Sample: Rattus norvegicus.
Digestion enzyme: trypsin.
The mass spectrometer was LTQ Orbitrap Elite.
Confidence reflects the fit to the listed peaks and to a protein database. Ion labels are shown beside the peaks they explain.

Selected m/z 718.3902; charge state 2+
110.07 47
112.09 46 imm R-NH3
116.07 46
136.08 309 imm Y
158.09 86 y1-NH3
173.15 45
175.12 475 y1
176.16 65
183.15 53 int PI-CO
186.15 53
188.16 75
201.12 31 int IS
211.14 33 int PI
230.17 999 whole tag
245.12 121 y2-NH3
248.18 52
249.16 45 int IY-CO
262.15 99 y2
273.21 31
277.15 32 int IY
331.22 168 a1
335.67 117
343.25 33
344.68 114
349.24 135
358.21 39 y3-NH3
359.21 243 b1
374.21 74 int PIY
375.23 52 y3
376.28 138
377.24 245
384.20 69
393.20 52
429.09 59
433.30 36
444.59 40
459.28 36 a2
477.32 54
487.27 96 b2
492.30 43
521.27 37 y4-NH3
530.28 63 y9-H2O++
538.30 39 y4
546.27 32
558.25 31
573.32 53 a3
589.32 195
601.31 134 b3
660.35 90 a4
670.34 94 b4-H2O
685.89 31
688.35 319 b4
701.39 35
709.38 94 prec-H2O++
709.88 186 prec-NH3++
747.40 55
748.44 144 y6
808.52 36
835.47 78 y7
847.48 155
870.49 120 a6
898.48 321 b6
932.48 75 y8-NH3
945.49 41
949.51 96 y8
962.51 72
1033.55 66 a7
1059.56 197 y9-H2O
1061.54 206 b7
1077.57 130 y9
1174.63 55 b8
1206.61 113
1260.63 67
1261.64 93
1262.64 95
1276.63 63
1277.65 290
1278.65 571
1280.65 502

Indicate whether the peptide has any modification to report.
Yes, the peptide carries a TMT 6/10/11-plex tag on the N-terminus.

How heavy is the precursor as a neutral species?
With 1.00728 as the proton mass, (m/z − 1.00728) × 2 = 1434.766 Da.

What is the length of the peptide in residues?
10 residues long.

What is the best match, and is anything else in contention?
* (+229.16)-EQNSPIYISR [very high]

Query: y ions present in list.
y1, y2, y3, y4, y6, y7, y8 and y9.

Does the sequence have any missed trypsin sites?
None.